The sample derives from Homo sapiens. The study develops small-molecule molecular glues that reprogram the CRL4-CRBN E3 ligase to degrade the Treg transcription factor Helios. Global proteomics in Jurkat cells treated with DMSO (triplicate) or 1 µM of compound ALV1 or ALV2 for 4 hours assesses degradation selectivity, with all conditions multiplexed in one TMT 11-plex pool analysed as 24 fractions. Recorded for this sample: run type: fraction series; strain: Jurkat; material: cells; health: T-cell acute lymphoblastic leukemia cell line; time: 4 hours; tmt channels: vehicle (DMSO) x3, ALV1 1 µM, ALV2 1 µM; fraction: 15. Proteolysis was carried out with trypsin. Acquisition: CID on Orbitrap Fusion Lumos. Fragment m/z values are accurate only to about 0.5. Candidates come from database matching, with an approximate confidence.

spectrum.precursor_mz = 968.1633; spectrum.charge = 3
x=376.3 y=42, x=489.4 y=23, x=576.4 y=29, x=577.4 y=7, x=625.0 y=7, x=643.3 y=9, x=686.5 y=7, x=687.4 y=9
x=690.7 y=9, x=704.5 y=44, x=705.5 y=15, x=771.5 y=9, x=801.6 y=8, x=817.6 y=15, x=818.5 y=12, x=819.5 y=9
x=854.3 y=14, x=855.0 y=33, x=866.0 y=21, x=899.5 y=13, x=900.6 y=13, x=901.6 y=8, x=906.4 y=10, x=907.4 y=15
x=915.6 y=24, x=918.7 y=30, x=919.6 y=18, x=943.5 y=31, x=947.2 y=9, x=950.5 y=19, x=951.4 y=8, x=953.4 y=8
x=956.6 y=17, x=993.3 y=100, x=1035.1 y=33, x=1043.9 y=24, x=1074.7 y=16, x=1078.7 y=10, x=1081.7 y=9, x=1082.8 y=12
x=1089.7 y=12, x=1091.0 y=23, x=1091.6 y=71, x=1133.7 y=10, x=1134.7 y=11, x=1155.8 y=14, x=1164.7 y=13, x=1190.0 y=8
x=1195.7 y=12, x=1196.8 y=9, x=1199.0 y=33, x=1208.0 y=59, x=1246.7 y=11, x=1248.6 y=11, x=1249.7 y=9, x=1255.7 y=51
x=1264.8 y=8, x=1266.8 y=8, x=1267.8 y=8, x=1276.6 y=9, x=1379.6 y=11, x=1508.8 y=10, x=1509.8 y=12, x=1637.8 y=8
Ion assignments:
376.3	y1
489.4	y2
576.4	y3
704.5	y4
817.6	y5
918.7	y6
1081.7	y7
1195.7	y8
1266.8	y9
643.3	b4
771.5	b5
899.5	b6
1133.7	b8
1248.6	b9
1379.6	b10
690.7	b10++
1508.8	b11
854.3	b13++
993.3	b15++
1208.0	b19++
686.5	y4-H2O
687.4	y4-NH3
577.4	y3 iso1
705.5	y4 iso1
919.6	y6 iso1
1196.8	y8 iso1
1249.7	b9 iso1
1267.8	y9 iso1
1509.8	b11 iso1
Putative peptide: (tmt)-DNLAQQSFN(deam)MEQANYTIQSLK(tmt)
Conf.: fairly high, 85%
Alternative assignments: (tmt)-DNLAQQ(deam)SFNMEQANYTIQSLK(tmt) (very low, 5%)
Modifications: a TMT 6/10/11-plex tag on the N-terminus, deamidation on N9 and a TMT 6/10/11-plex tag on K21
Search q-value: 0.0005
Protein: Charged multivesicular body protein 5 (CHMP5, Q9NZZ3)
Position in protein: 80-100
Organism: Homo sapiens
Precursor neutral mass: 2901.468 Da
Residues the ladder does not order: D1-A4, S7-F8